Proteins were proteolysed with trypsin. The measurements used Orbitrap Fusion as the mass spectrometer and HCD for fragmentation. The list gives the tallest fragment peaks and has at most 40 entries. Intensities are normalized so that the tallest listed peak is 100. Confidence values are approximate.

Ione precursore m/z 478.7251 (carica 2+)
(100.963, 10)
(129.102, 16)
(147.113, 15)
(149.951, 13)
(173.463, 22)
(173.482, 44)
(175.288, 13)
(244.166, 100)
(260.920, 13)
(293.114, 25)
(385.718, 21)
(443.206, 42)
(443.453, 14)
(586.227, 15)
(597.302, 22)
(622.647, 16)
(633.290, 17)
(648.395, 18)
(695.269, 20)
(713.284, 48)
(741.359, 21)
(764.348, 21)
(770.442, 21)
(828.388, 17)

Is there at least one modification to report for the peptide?
Negative.

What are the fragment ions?
y1 147.11
y2 244.17
y5 597.30
y7 741.36
y8 828.39
y9^2 443.21
b8 713.28
y1-18 129.10
b8-18 695.27

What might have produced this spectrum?
AGSGSHSEPK (high, 99%)

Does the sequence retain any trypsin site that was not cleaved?
Zero missed sites.

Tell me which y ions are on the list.
y1, y2, y5, y7, y8 and y9.

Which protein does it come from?
Reticulon-like protein (rtn1, B6JZ25), residues 69 to 78.